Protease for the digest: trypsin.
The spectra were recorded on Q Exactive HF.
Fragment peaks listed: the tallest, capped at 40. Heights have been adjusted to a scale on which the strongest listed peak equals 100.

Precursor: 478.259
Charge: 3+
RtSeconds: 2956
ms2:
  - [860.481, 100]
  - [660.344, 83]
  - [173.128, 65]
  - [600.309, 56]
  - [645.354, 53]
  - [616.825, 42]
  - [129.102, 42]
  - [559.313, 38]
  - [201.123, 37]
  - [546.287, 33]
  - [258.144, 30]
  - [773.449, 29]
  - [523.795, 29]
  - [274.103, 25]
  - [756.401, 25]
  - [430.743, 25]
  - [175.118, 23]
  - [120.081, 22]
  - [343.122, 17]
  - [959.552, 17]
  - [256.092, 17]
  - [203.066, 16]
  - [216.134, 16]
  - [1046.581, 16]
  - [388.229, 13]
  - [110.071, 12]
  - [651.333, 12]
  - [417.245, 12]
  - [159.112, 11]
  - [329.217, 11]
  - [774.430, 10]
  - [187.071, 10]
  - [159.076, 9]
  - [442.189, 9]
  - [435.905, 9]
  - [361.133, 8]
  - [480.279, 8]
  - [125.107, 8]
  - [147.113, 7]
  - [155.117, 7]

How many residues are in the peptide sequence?
13 residues in total.

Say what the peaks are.
159.076 int AS; 173.128 a2; 175.118 y1; 187.071 int DA; 201.123 b2; 203.066 int SD; 216.134 int SK; 256.092 int SDA-H2O; 258.144 int ASV; 274.103 int SDA; 361.133 int SDAS; 417.245 y3; 430.743 y7^2; 480.279 y8^2; 523.795 y9^2; 546.287 y4; 559.313 y10^2; 616.825 y11^2; 645.354 y5; 651.333 y12-H2O^2; 660.344 y12^2; 773.449 y6; 860.481 y7; 959.552 y8; 1046.581 y9

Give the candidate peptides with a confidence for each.
LSDASVSKVEIER [firm]